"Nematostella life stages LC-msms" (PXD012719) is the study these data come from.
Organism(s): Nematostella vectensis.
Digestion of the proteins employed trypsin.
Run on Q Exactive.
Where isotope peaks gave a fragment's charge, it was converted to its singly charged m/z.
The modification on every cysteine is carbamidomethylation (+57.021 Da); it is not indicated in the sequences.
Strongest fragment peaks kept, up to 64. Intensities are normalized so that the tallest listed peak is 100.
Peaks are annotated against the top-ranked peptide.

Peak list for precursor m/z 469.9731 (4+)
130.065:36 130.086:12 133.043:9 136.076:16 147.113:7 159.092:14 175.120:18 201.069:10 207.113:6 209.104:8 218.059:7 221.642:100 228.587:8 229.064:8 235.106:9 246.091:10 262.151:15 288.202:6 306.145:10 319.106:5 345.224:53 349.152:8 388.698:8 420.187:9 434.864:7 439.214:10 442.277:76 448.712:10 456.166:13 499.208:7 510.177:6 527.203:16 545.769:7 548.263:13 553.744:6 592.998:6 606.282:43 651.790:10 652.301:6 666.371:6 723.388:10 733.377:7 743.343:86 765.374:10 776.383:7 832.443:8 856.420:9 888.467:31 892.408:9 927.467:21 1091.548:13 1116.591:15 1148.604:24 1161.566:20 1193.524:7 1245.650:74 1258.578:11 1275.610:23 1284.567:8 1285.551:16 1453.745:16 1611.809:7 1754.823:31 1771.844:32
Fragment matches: {"b(2) +CG": 218.059, "b(3) +T": 319.106, "b(4) +H": 456.166, "b(4)^2": 228.587, "b(5) +A": 527.203, "a(1)": 133.043, "a(5)": 499.208, "immonium W": 159.092}
First choice: CGTHAPGWMVGAHPTVAQ - very low, 30%